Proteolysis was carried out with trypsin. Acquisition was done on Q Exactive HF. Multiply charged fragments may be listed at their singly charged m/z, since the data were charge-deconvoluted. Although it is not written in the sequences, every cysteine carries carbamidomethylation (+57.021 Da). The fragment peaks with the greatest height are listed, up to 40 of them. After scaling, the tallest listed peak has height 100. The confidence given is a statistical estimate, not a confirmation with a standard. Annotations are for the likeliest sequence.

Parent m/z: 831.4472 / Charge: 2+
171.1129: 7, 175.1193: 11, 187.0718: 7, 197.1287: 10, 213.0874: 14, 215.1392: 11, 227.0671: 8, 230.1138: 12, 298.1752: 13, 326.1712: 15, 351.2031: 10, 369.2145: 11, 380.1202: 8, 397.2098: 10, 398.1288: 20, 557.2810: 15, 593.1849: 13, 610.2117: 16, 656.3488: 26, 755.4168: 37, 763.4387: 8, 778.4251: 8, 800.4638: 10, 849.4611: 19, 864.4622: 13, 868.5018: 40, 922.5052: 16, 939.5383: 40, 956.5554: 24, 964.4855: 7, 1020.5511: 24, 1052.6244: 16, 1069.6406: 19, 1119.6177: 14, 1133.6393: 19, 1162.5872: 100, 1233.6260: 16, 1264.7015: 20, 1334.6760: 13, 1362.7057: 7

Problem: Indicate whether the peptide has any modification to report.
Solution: No, there is none to report.

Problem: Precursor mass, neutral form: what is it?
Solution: The neutral mass is 1660.880 Da, from (m/z − 1.00728) × 2.

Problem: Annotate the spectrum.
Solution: y1 = 175.1193; b2-H2O = 197.1287; b2 = 215.1392; y7 = 778.4251; y8 = 849.4611; y9 = 964.4855; y11 = 1162.5872; y12 = 1233.6260; y13 = 1334.6760

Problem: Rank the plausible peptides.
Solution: {"LTLTAPTDAGIFNATR": "very strong, 99%"}